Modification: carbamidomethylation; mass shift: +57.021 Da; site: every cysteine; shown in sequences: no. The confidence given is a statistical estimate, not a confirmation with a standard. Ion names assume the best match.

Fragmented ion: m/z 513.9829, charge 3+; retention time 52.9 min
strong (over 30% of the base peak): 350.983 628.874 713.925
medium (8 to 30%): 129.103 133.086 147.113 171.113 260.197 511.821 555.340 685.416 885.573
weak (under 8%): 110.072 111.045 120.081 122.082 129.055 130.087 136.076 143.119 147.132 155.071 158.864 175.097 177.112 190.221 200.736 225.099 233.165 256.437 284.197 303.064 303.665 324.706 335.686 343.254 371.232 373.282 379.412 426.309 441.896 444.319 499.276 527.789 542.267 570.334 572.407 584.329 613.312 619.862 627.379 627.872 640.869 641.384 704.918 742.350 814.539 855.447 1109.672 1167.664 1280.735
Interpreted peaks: 713.93 y13^2+; 628.87 y11^2+; 685.42 y12^2+; 555.34 y10^2+; 171.11 b2; 511.82 y9^2+; 885.57 y8; 147.11 y1; 129.10 y1-H2O; 260.20 y2; 143.12 a2; 704.92 y13-H2O^2+; 120.08 F immonium; 1167.66 b11; 284.20 b3; 426.31 y4-H2O; 855.45 b8; 1109.67 y10; 814.54 y7; 444.32 y4; 619.86 y11-H2O^2+; 1280.74 b12; 343.25 y6^2+; 130.09 y1-NH3; 584.33 b11^2+; 572.41 y5; 640.87 b12^2+; 373.28 y3; 110.07 H immonium; 225.10 int SH; 371.23 int EIK
What it could be: {"IGLFSHAEIKAIIK": 0.99}
PTMs: none | Chemical formula: C73H122N18O18 | Theoretical neutral mass: 1538.9184 Da | Precursor mass error: +5.5 ppm | Matched intensity: 74% | Bond coverage: 13 of 13 | Protein match: U3 small nucleolar RNA-associated protein 6 homolog (UTP6, Q9NYH9) | Position in protein: 22-35 | Stretches of unproven order: none

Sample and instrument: The specimen is from Homo sapiens. Protein digestion was performed with trypsin. Fragmentation | HCD.